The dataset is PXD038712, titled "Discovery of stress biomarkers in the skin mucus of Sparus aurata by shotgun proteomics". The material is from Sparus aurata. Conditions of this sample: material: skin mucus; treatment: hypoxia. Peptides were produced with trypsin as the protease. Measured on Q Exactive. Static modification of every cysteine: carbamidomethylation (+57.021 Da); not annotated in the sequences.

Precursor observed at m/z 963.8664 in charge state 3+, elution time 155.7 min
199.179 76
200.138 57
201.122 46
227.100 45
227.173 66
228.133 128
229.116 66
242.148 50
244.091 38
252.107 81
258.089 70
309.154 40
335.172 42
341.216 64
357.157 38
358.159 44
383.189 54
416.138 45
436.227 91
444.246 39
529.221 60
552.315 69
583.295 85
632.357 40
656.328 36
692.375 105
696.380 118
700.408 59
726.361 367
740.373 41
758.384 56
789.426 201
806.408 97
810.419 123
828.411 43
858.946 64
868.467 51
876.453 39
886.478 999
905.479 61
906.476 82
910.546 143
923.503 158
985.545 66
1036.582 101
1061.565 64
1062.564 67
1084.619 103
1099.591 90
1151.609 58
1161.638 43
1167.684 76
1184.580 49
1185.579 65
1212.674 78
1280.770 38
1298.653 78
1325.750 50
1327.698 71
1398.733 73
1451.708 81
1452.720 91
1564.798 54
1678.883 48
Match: HNLAFINILDENGLLINVPPPFLGMK
Posterior probability: 0.90
Next best: none
Mods: none | Molecular formula: C135H213N33O35S | Calculated mass: 2888.5623 Da | Share of listed intensity explained: 67% | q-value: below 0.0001 | Protein match: Valine--tRNA ligase (VARS1, A0A671YKS2) | Position in protein: 614-639 | Taxon: Sparus aurata | Neutral mass: 2888.577 Da | Order taken from the database: H1-N2, L3-A4, E11-G13, P21-L23, G24-K26
Peaks accounted for: int(IL-CO) = 199.18; int(NL-CO) = 200.14; int(LD-CO) = 201.12; int(IL) = 227.17; int(NL) = 228.13; int(LD) = 229.12; int(EN) = 244.09; b2 = 252.11; y3 = 335.17; int(INI) = 341.22; int(LDE) = 358.16; int(DENG) = 416.14; b4 = 436.23; int(PPPFL) = 552.32; b5 = 583.30; y6 = 692.38; b6 = 696.38; b13 2+ = 726.36; y7 = 789.43; b7 = 810.42; y8 = 886.48; b8-NH3 = 906.48; b8 = 923.50; y9 = 985.55; b9 = 1036.58; y10 = 1099.59; b10 = 1151.61; y11 = 1212.67; y12 = 1325.75; b13 = 1451.71; b13 isotope = 1452.72; b14 = 1564.80
Probable second peptide in the scan: EAAMSSLMEVTLQVAGDAPEILSADLVK, charge 3, m/z 963.50; its peaks: y6 = 632.36; y10 = 1084.62; y13 = 1327.70; y14 = 1398.73